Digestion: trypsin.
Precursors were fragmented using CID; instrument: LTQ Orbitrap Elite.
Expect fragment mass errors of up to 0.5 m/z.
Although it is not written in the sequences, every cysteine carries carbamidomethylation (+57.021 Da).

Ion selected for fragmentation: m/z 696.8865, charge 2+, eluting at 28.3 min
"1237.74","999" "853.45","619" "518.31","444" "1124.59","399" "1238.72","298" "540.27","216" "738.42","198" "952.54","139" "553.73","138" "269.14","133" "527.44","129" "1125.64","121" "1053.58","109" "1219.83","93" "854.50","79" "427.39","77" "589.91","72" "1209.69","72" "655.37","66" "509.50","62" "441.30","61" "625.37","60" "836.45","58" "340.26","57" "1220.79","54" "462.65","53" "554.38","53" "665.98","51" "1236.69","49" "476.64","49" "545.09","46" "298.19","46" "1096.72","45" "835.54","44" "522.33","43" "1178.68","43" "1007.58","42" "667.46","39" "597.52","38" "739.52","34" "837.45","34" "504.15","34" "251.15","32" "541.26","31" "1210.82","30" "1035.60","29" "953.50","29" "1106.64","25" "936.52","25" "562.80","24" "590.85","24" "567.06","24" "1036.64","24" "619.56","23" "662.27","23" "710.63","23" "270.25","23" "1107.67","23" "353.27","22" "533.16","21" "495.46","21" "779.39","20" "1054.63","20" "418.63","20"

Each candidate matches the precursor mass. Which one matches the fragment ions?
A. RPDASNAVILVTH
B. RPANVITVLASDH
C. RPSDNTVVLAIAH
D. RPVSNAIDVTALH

D, i.e. RPVSNAIDVTALH.

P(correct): 0.99
Peak labels: y2-H2O (251.15), y2 (269.14), y3 (340.26), b3 (353.27), y4 (441.30), b10-H2O 2+ (518.31), y5-H2O (522.33), b10 2+ (527.44), y5 (540.27), y5 isotope (541.26), b5 (554.38), b6 (625.37), y6 (655.37), b7 (738.42), b7 isotope (739.52), b8-H2O (835.54), b8-NH3 (836.45), b8-NH3 isotope (837.45), b8 (853.45), b8 isotope (854.50), y9-NH3 (936.52), b9 (952.54), b10-H2O (1035.60), b10 (1053.58), b10 isotope (1054.63), b11-H2O (1106.64), b11 (1124.59), b11 isotope (1125.64), a12 (1209.69), b12-H2O (1219.83), y12 (1236.69), b12 (1237.74), b12 isotope (1238.72)